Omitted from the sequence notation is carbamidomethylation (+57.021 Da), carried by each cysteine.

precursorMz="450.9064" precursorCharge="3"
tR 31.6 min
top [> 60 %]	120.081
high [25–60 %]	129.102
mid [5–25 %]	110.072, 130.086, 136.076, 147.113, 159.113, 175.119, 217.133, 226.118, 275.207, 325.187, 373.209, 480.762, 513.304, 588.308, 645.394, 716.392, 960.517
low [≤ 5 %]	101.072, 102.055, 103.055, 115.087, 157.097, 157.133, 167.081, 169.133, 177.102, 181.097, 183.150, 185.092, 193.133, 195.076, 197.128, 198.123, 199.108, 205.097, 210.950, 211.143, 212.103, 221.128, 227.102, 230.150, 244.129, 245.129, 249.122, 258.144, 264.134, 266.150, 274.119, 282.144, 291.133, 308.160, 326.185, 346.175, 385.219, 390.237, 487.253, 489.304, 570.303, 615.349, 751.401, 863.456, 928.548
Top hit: FGSVPFTKNPEK 0.99
Modified residues: none
Chemical formula: C63H95N15O18
Theoretical neutral mass: 1349.6980 Da
Intensity explained: 63%
Bond coverage: 8 of 11
Source protein: Exocyst complex component 7 (EXOC7, Q9UPT5)
Neutral mass: 1349.697 Da
Order not shown by the fragments: F1-G2, S3-V4, P10-E11
Ions assigned:
| m/z | ion |
|---|---|
| 102.06 | imm(E) |
| 120.08 | imm(F) |
| 129.10 | y1-H2O |
| 130.09 | y1-NH3 |
| 147.11 | y1 |
| 169.13 | int VP-CO |
| 177.10 | a2 |
| 197.13 | int VP |
| 199.11 | int PE-CO |
| 205.10 | b2 |
| 212.10 | int NP |
| 217.13 | int PF-CO |
| 221.13 | int FT-CO |
| 227.10 | int PE |
| 230.15 | int TK |
| 244.13 | y4++ |
| 245.13 | int PF |
| 249.12 | int FT |
| 258.14 | y2-H2O |
| 264.13 | a3 |
| 274.12 | b3-H2O |
| 346.18 | int PFT |
| 373.21 | y3 |
| 480.76 | y8++ |
| 487.25 | y4 |
| 615.35 | y5 |
| 716.39 | y6 |
| 863.46 | y7 |
| 960.52 | y8 |

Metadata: organism=Homo sapiens. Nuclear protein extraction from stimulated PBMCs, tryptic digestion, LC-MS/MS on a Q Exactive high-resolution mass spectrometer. The peptides result from digestion with trypsin. Ion dissociation was performed by HCD.